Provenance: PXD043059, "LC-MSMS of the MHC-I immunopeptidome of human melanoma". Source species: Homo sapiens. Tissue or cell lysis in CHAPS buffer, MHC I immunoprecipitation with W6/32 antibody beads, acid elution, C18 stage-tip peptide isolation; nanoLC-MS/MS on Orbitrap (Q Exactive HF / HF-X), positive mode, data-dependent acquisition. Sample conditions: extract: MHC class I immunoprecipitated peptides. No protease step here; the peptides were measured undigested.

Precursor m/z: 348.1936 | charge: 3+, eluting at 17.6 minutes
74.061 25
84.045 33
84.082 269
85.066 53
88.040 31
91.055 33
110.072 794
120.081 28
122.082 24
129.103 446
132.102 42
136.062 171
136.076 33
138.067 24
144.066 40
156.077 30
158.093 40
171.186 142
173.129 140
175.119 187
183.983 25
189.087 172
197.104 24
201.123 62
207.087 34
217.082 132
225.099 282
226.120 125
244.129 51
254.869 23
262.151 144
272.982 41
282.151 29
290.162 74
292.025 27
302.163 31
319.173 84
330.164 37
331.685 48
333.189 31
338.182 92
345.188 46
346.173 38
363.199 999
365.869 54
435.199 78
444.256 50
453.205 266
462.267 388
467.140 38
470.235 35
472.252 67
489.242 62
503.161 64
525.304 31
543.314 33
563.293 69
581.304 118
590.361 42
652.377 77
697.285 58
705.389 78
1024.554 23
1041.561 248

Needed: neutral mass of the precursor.
The calculation (m/z − 1.00728) × 3 returns 1041.559 Da.

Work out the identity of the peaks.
{"y1+ +R": 175.119, "y2+ +S": 262.151, "y3+ +T": 363.199, "y4+ +V": 462.267, "y5+ +K": 590.361, "y6+ +D": 705.389, "b2+ +HS": 225.099, "b3+ +I": 338.182, "b4+ +D": 453.205, "b5+ +K": 581.304, "y1-NH3+": 158.093, "y3-H2O+": 345.188, "y3-NH3+": 346.173, "y4-H2O+": 444.256, "b2-H2O+": 207.087, "b4-H2O+": 435.199, "b5-H2O+": 563.293, "b5-H2O++": 282.151, "b6-H2O++": 331.685, "a2+": 197.104, "int SI-CO": 173.129, "int TS": 189.087, "int SI": 201.123, "int DK": 244.129, "imm. T": 74.061, "imm. K-NH3": 84.082, "imm. D": 88.040, "imm. H": 110.072}

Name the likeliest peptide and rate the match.
HSIDKVTSR
ID confidence: 99%